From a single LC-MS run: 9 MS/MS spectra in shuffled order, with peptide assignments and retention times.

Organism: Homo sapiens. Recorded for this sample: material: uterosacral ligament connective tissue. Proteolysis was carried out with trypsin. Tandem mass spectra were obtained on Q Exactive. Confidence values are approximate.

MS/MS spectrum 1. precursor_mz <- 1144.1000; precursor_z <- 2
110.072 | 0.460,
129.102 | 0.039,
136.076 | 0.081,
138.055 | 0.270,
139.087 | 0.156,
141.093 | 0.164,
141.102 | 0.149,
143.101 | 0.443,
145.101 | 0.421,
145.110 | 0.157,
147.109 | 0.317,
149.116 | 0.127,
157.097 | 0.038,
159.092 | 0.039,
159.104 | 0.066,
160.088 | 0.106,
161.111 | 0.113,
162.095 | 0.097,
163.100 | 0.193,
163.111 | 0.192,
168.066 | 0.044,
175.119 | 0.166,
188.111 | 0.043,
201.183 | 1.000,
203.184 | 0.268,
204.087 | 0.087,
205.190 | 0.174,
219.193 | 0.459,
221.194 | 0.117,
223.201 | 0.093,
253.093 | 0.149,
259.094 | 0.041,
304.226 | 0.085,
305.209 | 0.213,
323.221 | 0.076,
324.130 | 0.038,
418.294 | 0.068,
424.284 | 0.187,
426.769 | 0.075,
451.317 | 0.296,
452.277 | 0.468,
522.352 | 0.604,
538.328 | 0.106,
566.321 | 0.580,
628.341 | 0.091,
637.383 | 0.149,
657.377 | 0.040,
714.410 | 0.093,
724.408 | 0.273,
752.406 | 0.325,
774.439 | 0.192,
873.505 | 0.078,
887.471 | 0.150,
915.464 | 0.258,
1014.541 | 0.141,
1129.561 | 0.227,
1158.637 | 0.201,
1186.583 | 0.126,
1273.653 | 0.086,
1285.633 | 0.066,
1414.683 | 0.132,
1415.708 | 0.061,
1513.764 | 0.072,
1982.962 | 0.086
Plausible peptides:
  [iTRAQ8plex]-FNWYVDGVEVHN[Deamidated]AK[iTRAQ8plex], probability 99%
Annotated peaks:
110.072 | 0.460 H immonium,
129.102 | 0.039 internal-GV-CO,
136.076 | 0.081 Y immonium,
138.055 | 0.270 none,
139.087 | 0.156 none,
141.093 | 0.164 none,
141.102 | 0.149 none,
143.101 | 0.443 none,
145.101 | 0.421 none,
145.110 | 0.157 none,
147.109 | 0.317 none,
149.116 | 0.127 none,
157.097 | 0.038 internal-GV,
159.092 | 0.039 W immonium,
159.104 | 0.066 none,
160.088 | 0.106 none,
161.111 | 0.113 none,
162.095 | 0.097 none,
163.100 | 0.193 none,
163.111 | 0.192 none,
168.066 | 0.044 none,
175.119 | 0.166 none,
188.111 | 0.043 none,
201.183 | 1.000 none,
203.184 | 0.268 none,
204.087 | 0.087 none,
205.190 | 0.174 none,
219.193 | 0.459 none,
221.194 | 0.117 none,
223.201 | 0.093 none,
253.093 | 0.149 internal-HN[Deamidated],
259.094 | 0.041 none,
304.226 | 0.085 none,
305.209 | 0.213 cleaved tag,
323.221 | 0.076 none,
324.130 | 0.038 internal-HN[Deamidated]A,
418.294 | 0.068 none,
424.284 | 0.187 a1,
426.769 | 0.075 none,
451.317 | 0.296 y1,
452.277 | 0.468 b1,
522.352 | 0.604 y2,
538.328 | 0.106 a2,
566.321 | 0.580 b2,
628.341 | 0.091 y9-H2O^2,
637.383 | 0.149 y3,
657.377 | 0.040 none,
714.410 | 0.093 none,
724.408 | 0.273 a3,
752.406 | 0.325 b3,
774.439 | 0.192 y4,
873.505 | 0.078 y5,
887.471 | 0.150 a4,
915.464 | 0.258 b4,
1014.541 | 0.141 b5,
1129.561 | 0.227 b6,
1158.637 | 0.201 y8,
1186.583 | 0.126 b7,
1273.653 | 0.086 y9,
1285.633 | 0.066 b8,
1414.683 | 0.132 b9,
1415.708 | 0.061 none,
1513.764 | 0.072 b10,
1982.962 | 0.086 none
tR = 54.1 min

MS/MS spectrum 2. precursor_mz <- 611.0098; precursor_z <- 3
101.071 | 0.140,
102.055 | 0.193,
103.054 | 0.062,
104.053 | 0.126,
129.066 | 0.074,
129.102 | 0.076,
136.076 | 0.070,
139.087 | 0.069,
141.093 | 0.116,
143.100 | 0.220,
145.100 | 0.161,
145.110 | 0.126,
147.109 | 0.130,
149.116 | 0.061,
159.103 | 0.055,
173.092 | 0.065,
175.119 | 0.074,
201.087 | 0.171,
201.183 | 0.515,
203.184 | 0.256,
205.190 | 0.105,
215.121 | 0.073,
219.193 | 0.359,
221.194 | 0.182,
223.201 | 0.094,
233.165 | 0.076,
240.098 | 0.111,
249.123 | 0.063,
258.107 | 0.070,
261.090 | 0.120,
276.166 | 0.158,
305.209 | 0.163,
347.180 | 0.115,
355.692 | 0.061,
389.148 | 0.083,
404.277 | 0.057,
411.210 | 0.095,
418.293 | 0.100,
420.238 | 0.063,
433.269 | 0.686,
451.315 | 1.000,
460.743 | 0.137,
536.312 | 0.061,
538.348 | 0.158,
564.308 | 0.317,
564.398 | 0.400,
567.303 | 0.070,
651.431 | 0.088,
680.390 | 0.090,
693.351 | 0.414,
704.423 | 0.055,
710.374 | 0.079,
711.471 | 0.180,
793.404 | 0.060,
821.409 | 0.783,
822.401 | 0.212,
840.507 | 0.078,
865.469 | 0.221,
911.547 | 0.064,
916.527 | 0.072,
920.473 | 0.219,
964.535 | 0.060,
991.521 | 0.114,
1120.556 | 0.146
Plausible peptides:
  [iTRAQ8plex]-QMEQVAQ[Deamidated]FLK[iTRAQ8plex], probability 99%
Annotated peaks:
101.071 | 0.140 Q immonium,
102.055 | 0.193 E immonium,
103.054 | 0.062 none,
104.053 | 0.126 M immonium,
129.066 | 0.074 none,
129.102 | 0.076 none,
136.076 | 0.070 none,
139.087 | 0.069 none,
141.093 | 0.116 none,
143.100 | 0.220 none,
145.100 | 0.161 none,
145.110 | 0.126 none,
147.109 | 0.130 none,
149.116 | 0.061 none,
159.103 | 0.055 none,
173.092 | 0.065 internal-AQ[Deamidated]-CO,
175.119 | 0.074 none,
201.087 | 0.171 internal-AQ[Deamidated],
201.183 | 0.515 none,
203.184 | 0.256 none,
205.190 | 0.105 none,
215.121 | 0.073 none,
219.193 | 0.359 none,
221.194 | 0.182 none,
223.201 | 0.094 none,
233.165 | 0.076 none,
240.098 | 0.111 internal-EQ-H2O,
249.123 | 0.063 none,
258.107 | 0.070 internal-EQ,
261.090 | 0.120 internal-ME,
276.166 | 0.158 none,
305.209 | 0.163 cleaved tag,
347.180 | 0.115 none,
355.692 | 0.061 none,
389.148 | 0.083 internal-MEQ,
404.277 | 0.057 none,
411.210 | 0.095 none,
418.293 | 0.100 none,
420.238 | 0.063 none,
433.269 | 0.686 b1,
451.315 | 1.000 y1,
460.743 | 0.137 none,
536.312 | 0.061 a2,
538.348 | 0.158 none,
564.308 | 0.317 b2,
564.398 | 0.400 y2,
567.303 | 0.070 none,
651.431 | 0.088 none,
680.390 | 0.090 none,
693.351 | 0.414 b3,
704.423 | 0.055 none,
710.374 | 0.079 none,
711.471 | 0.180 y3,
793.404 | 0.060 none,
821.409 | 0.783 b4,
822.401 | 0.212 none,
840.507 | 0.078 y4,
865.469 | 0.221 none,
911.547 | 0.064 y5,
916.527 | 0.072 none,
920.473 | 0.219 b5,
964.535 | 0.060 none,
991.521 | 0.114 b6,
1120.556 | 0.146 b7
tR = 59.7 min

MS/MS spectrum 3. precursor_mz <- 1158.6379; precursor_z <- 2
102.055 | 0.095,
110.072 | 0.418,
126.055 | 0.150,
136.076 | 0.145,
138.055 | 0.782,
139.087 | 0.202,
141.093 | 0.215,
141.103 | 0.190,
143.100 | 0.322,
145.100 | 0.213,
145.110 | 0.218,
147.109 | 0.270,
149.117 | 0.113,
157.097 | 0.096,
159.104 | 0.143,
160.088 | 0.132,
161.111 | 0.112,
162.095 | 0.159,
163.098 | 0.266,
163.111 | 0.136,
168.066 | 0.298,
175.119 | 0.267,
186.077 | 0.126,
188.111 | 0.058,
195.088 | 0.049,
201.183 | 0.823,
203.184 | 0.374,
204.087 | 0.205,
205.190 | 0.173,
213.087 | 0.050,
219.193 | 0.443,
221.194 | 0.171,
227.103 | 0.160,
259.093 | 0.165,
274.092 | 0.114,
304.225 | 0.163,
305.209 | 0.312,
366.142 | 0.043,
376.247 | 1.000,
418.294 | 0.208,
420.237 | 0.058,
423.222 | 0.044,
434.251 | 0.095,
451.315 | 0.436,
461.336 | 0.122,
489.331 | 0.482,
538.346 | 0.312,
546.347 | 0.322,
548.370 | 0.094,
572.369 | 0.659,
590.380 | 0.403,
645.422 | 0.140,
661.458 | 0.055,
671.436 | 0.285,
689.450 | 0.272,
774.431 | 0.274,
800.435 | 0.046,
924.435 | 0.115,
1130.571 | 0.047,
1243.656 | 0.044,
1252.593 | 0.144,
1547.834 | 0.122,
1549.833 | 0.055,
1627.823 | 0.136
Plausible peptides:
  [iTRAQ8plex]-ALTVPELTQQMFDSK[iTRAQ8plex], probability 95%
Annotated peaks:
102.055 | 0.095 E immonium,
110.072 | 0.418 none,
126.055 | 0.150 none,
136.076 | 0.145 none,
138.055 | 0.782 none,
139.087 | 0.202 none,
141.093 | 0.215 none,
141.103 | 0.190 none,
143.100 | 0.322 none,
145.100 | 0.213 none,
145.110 | 0.218 none,
147.109 | 0.270 none,
149.117 | 0.113 none,
157.097 | 0.096 none,
159.104 | 0.143 none,
160.088 | 0.132 none,
161.111 | 0.112 none,
162.095 | 0.159 none,
163.098 | 0.266 none,
163.111 | 0.136 none,
168.066 | 0.298 none,
175.119 | 0.267 none,
186.077 | 0.126 none,
188.111 | 0.058 none,
195.088 | 0.049 none,
201.183 | 0.823 none,
203.184 | 0.374 none,
204.087 | 0.205 none,
205.190 | 0.173 none,
213.087 | 0.050 none,
219.193 | 0.443 none,
221.194 | 0.171 none,
227.103 | 0.160 none,
259.093 | 0.165 none,
274.092 | 0.114 none,
304.225 | 0.163 none,
305.209 | 0.312 cleaved tag,
366.142 | 0.043 none,
376.247 | 1.000 b1,
418.294 | 0.208 none,
420.237 | 0.058 none,
423.222 | 0.044 none,
434.251 | 0.095 none,
451.315 | 0.436 y1,
461.336 | 0.122 a2,
489.331 | 0.482 b2,
538.346 | 0.312 y2,
546.347 | 0.322 none,
548.370 | 0.094 none,
572.369 | 0.659 b3-H2O,
590.380 | 0.403 b3,
645.422 | 0.140 none,
661.458 | 0.055 none,
671.436 | 0.285 b4-H2O,
689.450 | 0.272 b4,
774.431 | 0.274 none,
800.435 | 0.046 y4,
924.435 | 0.115 none,
1130.571 | 0.047 none,
1243.656 | 0.044 none,
1252.593 | 0.144 none,
1547.834 | 0.122 none,
1549.833 | 0.055 none,
1627.823 | 0.136 y11
tR = 71.2 min

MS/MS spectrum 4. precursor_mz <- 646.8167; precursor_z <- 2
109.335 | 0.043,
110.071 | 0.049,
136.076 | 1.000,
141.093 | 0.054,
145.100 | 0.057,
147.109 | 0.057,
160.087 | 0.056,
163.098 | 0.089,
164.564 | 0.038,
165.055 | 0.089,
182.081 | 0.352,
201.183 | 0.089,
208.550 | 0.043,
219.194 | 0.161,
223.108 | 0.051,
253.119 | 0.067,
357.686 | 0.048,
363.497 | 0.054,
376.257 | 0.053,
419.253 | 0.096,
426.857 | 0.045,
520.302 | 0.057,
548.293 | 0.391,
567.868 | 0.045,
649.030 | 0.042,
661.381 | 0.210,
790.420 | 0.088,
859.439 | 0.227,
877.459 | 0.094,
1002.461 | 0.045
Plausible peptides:
  [iTRAQ8plex]-NELESYAY, probability 99%
Annotated peaks:
109.335 | 0.043 none,
110.071 | 0.049 none,
136.076 | 1.000 Y immonium,
141.093 | 0.054 none,
145.100 | 0.057 none,
147.109 | 0.057 none,
160.087 | 0.056 none,
163.098 | 0.089 none,
164.564 | 0.038 none,
165.055 | 0.089 none,
182.081 | 0.352 y1,
201.183 | 0.089 none,
208.550 | 0.043 none,
219.194 | 0.161 none,
223.108 | 0.051 none,
253.119 | 0.067 y2,
357.686 | 0.048 none,
363.497 | 0.054 none,
376.257 | 0.053 none,
419.253 | 0.096 b1,
426.857 | 0.045 none,
520.302 | 0.057 a2,
548.293 | 0.391 b2,
567.868 | 0.045 none,
649.030 | 0.042 none,
661.381 | 0.210 b3,
790.420 | 0.088 b4,
859.439 | 0.227 b5-H2O,
877.459 | 0.094 b5,
1002.461 | 0.045 none
tR = 54.8 min

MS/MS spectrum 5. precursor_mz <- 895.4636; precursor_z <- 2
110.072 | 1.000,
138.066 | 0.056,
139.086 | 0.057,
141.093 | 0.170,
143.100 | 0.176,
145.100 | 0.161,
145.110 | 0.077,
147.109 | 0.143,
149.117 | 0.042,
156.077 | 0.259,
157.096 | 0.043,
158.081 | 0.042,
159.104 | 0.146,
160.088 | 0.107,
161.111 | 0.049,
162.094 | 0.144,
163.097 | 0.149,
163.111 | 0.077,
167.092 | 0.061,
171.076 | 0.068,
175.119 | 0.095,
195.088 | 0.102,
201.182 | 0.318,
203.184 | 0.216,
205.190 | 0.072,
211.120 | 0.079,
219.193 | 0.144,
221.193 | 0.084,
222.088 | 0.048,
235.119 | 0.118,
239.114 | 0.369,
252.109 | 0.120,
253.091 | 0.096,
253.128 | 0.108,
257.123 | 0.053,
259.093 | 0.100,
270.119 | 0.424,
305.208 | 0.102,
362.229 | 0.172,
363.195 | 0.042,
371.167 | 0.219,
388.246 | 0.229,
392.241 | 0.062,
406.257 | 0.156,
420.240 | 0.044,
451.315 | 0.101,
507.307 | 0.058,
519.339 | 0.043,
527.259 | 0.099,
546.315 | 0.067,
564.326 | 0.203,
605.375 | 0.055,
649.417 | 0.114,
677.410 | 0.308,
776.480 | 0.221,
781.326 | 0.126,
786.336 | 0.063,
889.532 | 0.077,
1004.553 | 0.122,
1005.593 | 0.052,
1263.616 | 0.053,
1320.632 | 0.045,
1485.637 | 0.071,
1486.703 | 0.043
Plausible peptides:
  [iTRAQ8plex]-TTGIVLDSGDGVTHN, probability 99%
Annotated peaks:
110.072 | 1.000 H immonium,
138.066 | 0.056 none,
139.086 | 0.057 none,
141.093 | 0.170 none,
143.100 | 0.176 none,
145.100 | 0.161 none,
145.110 | 0.077 none,
147.109 | 0.143 none,
149.117 | 0.042 none,
156.077 | 0.259 none,
157.096 | 0.043 none,
158.081 | 0.042 none,
159.104 | 0.146 none,
160.088 | 0.107 none,
161.111 | 0.049 none,
162.094 | 0.144 none,
163.097 | 0.149 none,
163.111 | 0.077 none,
167.092 | 0.061 none,
171.076 | 0.068 none,
175.119 | 0.095 none,
195.088 | 0.102 none,
201.182 | 0.318 none,
203.184 | 0.216 none,
205.190 | 0.072 none,
211.120 | 0.079 none,
219.193 | 0.144 none,
221.193 | 0.084 none,
222.088 | 0.048 none,
235.119 | 0.118 none,
239.114 | 0.369 none,
252.109 | 0.120 y2-H2O,
253.091 | 0.096 y2-NH3,
253.128 | 0.108 none,
257.123 | 0.053 none,
259.093 | 0.100 none,
270.119 | 0.424 y2,
305.208 | 0.102 none,
362.229 | 0.172 none,
363.195 | 0.042 none,
371.167 | 0.219 y3,
388.246 | 0.229 none,
392.241 | 0.062 none,
406.257 | 0.156 b1,
420.240 | 0.044 none,
451.315 | 0.101 none,
507.307 | 0.058 b2,
519.339 | 0.043 none,
527.259 | 0.099 y5,
546.315 | 0.067 b3-H2O,
564.326 | 0.203 b3,
605.375 | 0.055 none,
649.417 | 0.114 a4,
677.410 | 0.308 b4,
776.480 | 0.221 b5,
781.326 | 0.126 none,
786.336 | 0.063 y8,
889.532 | 0.077 none,
1004.553 | 0.122 none,
1005.593 | 0.052 none,
1263.616 | 0.053 none,
1320.632 | 0.045 none,
1485.637 | 0.071 none,
1486.703 | 0.043 none
tR = 39.2 min

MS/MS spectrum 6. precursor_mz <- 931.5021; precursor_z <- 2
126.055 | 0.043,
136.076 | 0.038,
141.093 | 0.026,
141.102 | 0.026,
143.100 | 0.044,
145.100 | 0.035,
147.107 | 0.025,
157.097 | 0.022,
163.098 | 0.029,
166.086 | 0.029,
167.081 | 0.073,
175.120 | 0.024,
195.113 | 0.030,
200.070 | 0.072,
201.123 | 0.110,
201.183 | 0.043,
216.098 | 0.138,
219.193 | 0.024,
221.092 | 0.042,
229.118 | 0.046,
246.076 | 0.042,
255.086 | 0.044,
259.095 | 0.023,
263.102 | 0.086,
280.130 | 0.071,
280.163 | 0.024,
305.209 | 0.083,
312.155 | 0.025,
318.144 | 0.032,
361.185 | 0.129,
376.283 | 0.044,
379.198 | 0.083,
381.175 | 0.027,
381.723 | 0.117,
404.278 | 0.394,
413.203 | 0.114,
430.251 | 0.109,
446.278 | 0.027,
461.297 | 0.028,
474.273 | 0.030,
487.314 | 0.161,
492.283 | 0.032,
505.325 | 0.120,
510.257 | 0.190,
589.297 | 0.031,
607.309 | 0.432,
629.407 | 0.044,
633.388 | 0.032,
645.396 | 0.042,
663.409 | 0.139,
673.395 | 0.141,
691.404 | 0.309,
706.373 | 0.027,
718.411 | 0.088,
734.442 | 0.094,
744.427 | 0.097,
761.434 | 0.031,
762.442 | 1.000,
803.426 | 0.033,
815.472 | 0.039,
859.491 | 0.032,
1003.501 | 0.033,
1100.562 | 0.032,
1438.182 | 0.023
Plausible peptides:
  [iTRAQ8plex]-VTWAPPPSIDLTNF, probability 99%
Annotated peaks:
126.055 | 0.043 none,
136.076 | 0.038 none,
141.093 | 0.026 none,
141.102 | 0.026 none,
143.100 | 0.044 none,
145.100 | 0.035 none,
147.107 | 0.025 none,
157.097 | 0.022 none,
163.098 | 0.029 none,
166.086 | 0.029 y1,
167.081 | 0.073 none,
175.120 | 0.024 none,
195.113 | 0.030 internal-PP,
200.070 | 0.072 none,
201.123 | 0.110 internal-SI,
201.183 | 0.043 none,
216.098 | 0.138 internal-TN,
219.193 | 0.024 none,
221.092 | 0.042 none,
229.118 | 0.046 internal-ID,
246.076 | 0.042 none,
255.086 | 0.044 none,
259.095 | 0.023 none,
263.102 | 0.086 y2-NH3,
280.130 | 0.071 y2,
280.163 | 0.024 none,
305.209 | 0.083 cleaved tag,
312.155 | 0.025 none,
318.144 | 0.032 none,
361.185 | 0.129 none,
376.283 | 0.044 a1,
379.198 | 0.083 internal-PPPS,
381.175 | 0.027 y3,
381.723 | 0.117 none,
404.278 | 0.394 b1,
413.203 | 0.114 internal-PSID,
430.251 | 0.109 none,
446.278 | 0.027 none,
461.297 | 0.028 none,
474.273 | 0.030 none,
487.314 | 0.161 b2-H2O,
492.283 | 0.032 none,
505.325 | 0.120 b2,
510.257 | 0.190 internal-PPSID,
589.297 | 0.031 none,
607.309 | 0.432 internal-PPPSID,
629.407 | 0.044 none,
633.388 | 0.032 none,
645.396 | 0.042 none,
663.409 | 0.139 a3,
673.395 | 0.141 b3-H2O,
691.404 | 0.309 b3,
706.373 | 0.027 none,
718.411 | 0.088 none,
734.442 | 0.094 a4,
744.427 | 0.097 b4-H2O,
761.434 | 0.031 none,
762.442 | 1.000 b4,
803.426 | 0.033 none,
815.472 | 0.039 none,
859.491 | 0.032 b5,
1003.501 | 0.033 y9,
1100.562 | 0.032 y10,
1438.182 | 0.023 none
tR = 90.1 min

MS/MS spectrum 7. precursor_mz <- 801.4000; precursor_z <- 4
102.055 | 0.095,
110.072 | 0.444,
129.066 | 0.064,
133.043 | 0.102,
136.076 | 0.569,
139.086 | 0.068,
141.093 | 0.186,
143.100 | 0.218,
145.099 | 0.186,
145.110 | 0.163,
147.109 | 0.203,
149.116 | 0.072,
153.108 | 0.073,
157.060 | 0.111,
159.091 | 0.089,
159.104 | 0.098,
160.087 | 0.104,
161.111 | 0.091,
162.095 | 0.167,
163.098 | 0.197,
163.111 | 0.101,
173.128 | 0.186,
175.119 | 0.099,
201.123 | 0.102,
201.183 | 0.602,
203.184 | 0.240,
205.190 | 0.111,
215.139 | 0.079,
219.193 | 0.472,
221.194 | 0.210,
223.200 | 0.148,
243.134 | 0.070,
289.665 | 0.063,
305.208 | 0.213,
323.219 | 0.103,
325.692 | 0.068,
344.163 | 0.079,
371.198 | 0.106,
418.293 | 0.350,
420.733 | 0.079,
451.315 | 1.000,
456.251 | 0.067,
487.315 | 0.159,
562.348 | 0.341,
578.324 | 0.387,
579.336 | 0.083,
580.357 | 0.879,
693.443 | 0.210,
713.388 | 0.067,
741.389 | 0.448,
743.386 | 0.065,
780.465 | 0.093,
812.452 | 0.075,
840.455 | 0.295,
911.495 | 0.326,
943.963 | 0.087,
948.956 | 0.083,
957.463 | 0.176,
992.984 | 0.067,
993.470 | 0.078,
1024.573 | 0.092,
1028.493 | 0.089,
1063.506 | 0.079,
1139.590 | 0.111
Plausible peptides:
  [iTRAQ8plex]-LC[Carbamidomethyl]YVALDFEQEM[Oxidation]ATVASSSSLEK[iTRAQ8plex], probability 99%
Annotated peaks:
102.055 | 0.095 E immonium,
110.072 | 0.444 none,
129.066 | 0.064 none,
133.043 | 0.102 C(cam) immonium,
136.076 | 0.569 Y immonium,
139.086 | 0.068 none,
141.093 | 0.186 none,
143.100 | 0.218 none,
145.099 | 0.186 none,
145.110 | 0.163 none,
147.109 | 0.203 none,
149.116 | 0.072 none,
153.108 | 0.073 none,
157.060 | 0.111 none,
159.091 | 0.089 none,
159.104 | 0.098 none,
160.087 | 0.104 none,
161.111 | 0.091 none,
162.095 | 0.167 none,
163.098 | 0.197 none,
163.111 | 0.101 none,
173.128 | 0.186 internal-TV-CO,
175.119 | 0.099 none,
201.123 | 0.102 internal-TV,
201.183 | 0.602 none,
203.184 | 0.240 none,
205.190 | 0.111 none,
215.139 | 0.079 internal-LE-CO,
219.193 | 0.472 none,
221.194 | 0.210 none,
223.200 | 0.148 none,
243.134 | 0.070 internal-LE,
289.665 | 0.063 none,
305.208 | 0.213 none,
323.219 | 0.103 none,
325.692 | 0.068 none,
344.163 | 0.079 none,
371.198 | 0.106 none,
418.293 | 0.350 b1,
420.733 | 0.079 none,
451.315 | 1.000 y1,
456.251 | 0.067 none,
487.315 | 0.159 none,
562.348 | 0.341 y2-H2O,
578.324 | 0.387 b2,
579.336 | 0.083 none,
580.357 | 0.879 y2,
693.443 | 0.210 y3,
713.388 | 0.067 a3,
741.389 | 0.448 b3,
743.386 | 0.065 none,
780.465 | 0.093 y4,
812.452 | 0.075 none,
840.455 | 0.295 b4,
911.495 | 0.326 b5,
943.963 | 0.087 none,
948.956 | 0.083 none,
957.463 | 0.176 none,
992.984 | 0.067 none,
993.470 | 0.078 none,
1024.573 | 0.092 b6,
1028.493 | 0.089 none,
1063.506 | 0.079 none,
1139.590 | 0.111 b7
tR = 68.6 min

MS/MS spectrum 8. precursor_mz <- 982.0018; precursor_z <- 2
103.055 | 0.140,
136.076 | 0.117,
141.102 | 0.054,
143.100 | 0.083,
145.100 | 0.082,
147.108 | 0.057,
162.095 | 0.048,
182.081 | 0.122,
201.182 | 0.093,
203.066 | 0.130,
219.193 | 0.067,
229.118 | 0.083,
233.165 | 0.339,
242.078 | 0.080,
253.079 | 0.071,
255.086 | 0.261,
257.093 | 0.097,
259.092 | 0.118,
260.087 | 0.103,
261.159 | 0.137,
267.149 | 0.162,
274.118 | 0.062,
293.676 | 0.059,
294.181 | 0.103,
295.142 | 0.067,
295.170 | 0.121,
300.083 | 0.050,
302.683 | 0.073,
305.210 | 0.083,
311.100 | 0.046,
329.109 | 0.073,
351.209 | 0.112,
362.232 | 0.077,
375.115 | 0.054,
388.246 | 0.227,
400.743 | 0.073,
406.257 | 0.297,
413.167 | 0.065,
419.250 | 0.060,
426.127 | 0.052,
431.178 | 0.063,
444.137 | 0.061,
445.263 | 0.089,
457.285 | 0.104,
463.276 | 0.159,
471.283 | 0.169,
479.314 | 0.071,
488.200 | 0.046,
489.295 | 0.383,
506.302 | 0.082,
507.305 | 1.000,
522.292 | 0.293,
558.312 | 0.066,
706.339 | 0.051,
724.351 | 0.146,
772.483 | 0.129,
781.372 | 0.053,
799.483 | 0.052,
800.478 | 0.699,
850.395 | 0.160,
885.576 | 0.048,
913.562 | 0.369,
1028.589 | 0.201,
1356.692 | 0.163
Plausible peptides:
  [iTRAQ8plex]-TTPPVLDSDGSFFLY, probability 99%
Annotated peaks:
103.055 | 0.140 none,
136.076 | 0.117 Y immonium,
141.102 | 0.054 none,
143.100 | 0.083 none,
145.100 | 0.082 none,
147.108 | 0.057 none,
162.095 | 0.048 none,
182.081 | 0.122 y1,
201.182 | 0.093 none,
203.066 | 0.130 internal-DS,
219.193 | 0.067 none,
229.118 | 0.083 internal-LD,
233.165 | 0.339 internal-FL-CO,
242.078 | 0.080 internal-SDG-H2O,
253.079 | 0.071 none,
255.086 | 0.261 none,
257.093 | 0.097 none,
259.092 | 0.118 none,
260.087 | 0.103 internal-SDG,
261.159 | 0.137 internal-FL,
267.149 | 0.162 internal-FF-CO,
274.118 | 0.062 none,
293.676 | 0.059 none,
294.181 | 0.103 internal-PPV,
295.142 | 0.067 internal-FF,
295.170 | 0.121 none,
300.083 | 0.050 none,
302.683 | 0.073 none,
305.210 | 0.083 cleaved tag,
311.100 | 0.046 none,
329.109 | 0.073 none,
351.209 | 0.112 none,
362.232 | 0.077 none,
375.115 | 0.054 internal-DSDG,
388.246 | 0.227 none,
400.743 | 0.073 none,
406.257 | 0.297 b1,
413.167 | 0.065 none,
419.250 | 0.060 none,
426.127 | 0.052 none,
431.178 | 0.063 internal-LDSD,
444.137 | 0.061 none,
445.263 | 0.089 none,
457.285 | 0.104 none,
463.276 | 0.159 none,
471.283 | 0.169 none,
479.314 | 0.071 a2,
488.200 | 0.046 none,
489.295 | 0.383 b2-H2O,
506.302 | 0.082 none,
507.305 | 1.000 b2,
522.292 | 0.293 internal-PPVLD,
558.312 | 0.066 none,
706.339 | 0.051 none,
724.351 | 0.146 none,
772.483 | 0.129 a5,
781.372 | 0.053 none,
799.483 | 0.052 none,
800.478 | 0.699 b5,
850.395 | 0.160 none,
885.576 | 0.048 none,
913.562 | 0.369 b6,
1028.589 | 0.201 b7,
1356.692 | 0.163 b11-H2O
tR = 97.3 min

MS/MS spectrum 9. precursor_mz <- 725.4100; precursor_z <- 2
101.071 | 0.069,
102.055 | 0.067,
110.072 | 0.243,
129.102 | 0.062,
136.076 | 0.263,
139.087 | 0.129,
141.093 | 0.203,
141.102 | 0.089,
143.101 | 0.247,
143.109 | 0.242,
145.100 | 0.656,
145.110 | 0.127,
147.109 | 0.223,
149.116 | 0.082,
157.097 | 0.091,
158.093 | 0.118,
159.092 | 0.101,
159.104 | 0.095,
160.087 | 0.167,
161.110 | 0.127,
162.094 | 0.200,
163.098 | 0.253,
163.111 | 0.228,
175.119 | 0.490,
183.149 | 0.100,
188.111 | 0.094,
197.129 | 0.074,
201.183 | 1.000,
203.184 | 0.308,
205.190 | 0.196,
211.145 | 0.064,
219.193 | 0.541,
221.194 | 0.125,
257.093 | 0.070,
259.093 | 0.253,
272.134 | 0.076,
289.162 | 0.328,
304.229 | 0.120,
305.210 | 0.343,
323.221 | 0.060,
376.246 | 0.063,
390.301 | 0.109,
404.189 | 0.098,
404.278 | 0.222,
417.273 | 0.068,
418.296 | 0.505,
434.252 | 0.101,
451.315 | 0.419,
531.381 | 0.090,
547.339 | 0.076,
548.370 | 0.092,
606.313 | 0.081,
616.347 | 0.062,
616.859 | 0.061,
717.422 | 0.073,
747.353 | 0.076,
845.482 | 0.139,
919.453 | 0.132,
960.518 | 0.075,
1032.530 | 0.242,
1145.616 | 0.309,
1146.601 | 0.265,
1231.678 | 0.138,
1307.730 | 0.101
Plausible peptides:
  [iTRAQ8plex]-ILTATIEN[Deamidated]NR, probability 90%
  [iTRAQ8plex]-ILTATIENN[Deamidated]R, probability 10%
Annotated peaks under the best match:
101.071 | 0.069 none,
102.055 | 0.067 E immonium,
110.072 | 0.243 none,
129.102 | 0.062 none,
136.076 | 0.263 none,
139.087 | 0.129 none,
141.093 | 0.203 none,
141.102 | 0.089 none,
143.101 | 0.247 none,
143.109 | 0.242 none,
145.100 | 0.656 none,
145.110 | 0.127 none,
147.109 | 0.223 none,
149.116 | 0.082 none,
157.097 | 0.091 none,
158.093 | 0.118 y1-NH3,
159.092 | 0.101 none,
159.104 | 0.095 none,
160.087 | 0.167 none,
161.110 | 0.127 none,
162.094 | 0.200 none,
163.098 | 0.253 none,
163.111 | 0.228 none,
175.119 | 0.490 y1,
183.149 | 0.100 none,
188.111 | 0.094 none,
197.129 | 0.074 none,
201.183 | 1.000 none,
203.184 | 0.308 none,
205.190 | 0.196 none,
211.145 | 0.064 none,
219.193 | 0.541 none,
221.194 | 0.125 none,
257.093 | 0.070 none,
259.093 | 0.253 none,
272.134 | 0.076 y2-NH3,
289.162 | 0.328 y2,
304.229 | 0.120 none,
305.210 | 0.343 none,
323.221 | 0.060 none,
376.246 | 0.063 none,
390.301 | 0.109 a1,
404.189 | 0.098 y3,
404.278 | 0.222 none,
417.273 | 0.068 none,
418.296 | 0.505 b1,
434.252 | 0.101 none,
451.315 | 0.419 none,
531.381 | 0.090 b2,
547.339 | 0.076 none,
548.370 | 0.092 none,
606.313 | 0.081 none,
616.347 | 0.062 none,
616.859 | 0.061 none,
717.422 | 0.073 none,
747.353 | 0.076 none,
845.482 | 0.139 none,
919.453 | 0.132 y8,
960.518 | 0.075 none,
1032.530 | 0.242 y9,
1145.616 | 0.309 none,
1146.601 | 0.265 none,
1231.678 | 0.138 none,
1307.730 | 0.101 none
tR = 47.3 min